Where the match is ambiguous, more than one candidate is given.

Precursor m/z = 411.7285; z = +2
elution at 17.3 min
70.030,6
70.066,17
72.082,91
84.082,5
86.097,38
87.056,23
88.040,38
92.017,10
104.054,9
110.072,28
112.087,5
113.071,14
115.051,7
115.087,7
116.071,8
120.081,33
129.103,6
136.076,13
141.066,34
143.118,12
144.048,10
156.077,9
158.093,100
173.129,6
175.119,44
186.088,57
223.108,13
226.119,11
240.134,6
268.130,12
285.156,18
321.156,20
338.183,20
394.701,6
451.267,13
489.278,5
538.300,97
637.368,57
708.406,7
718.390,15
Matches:
1. NAVSLYR (0.99)
PTMs: none; Calculated monoisotopic mass: 821.4396 Da; Precursor mass error: +3.5 ppm; Share of listed intensity explained: 66%; Cleavages seen: 6 of 6; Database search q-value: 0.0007; Observed mass: 821.442 Da; Residues the ladder does not order: none
Matched peaks:
y1: 175.119
y2: 338.183
y3: 451.267
y4: 538.300
y5: 637.368
y6: 708.406
b2: 186.088
b3: 285.156
y2-NH3: 321.156
b3-NH3: 268.130
a1: 87.056
a2: 158.093
imm. V: 72.082
imm. L/I: 86.097
imm. R-NH3: 112.087
imm. Y: 136.076

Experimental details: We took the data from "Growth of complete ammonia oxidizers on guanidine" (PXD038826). The specimen is from Candidatus Nitrospira inopinata. Digestion was done with trypsin. These are HCD spectra acquired on Q Exactive HF.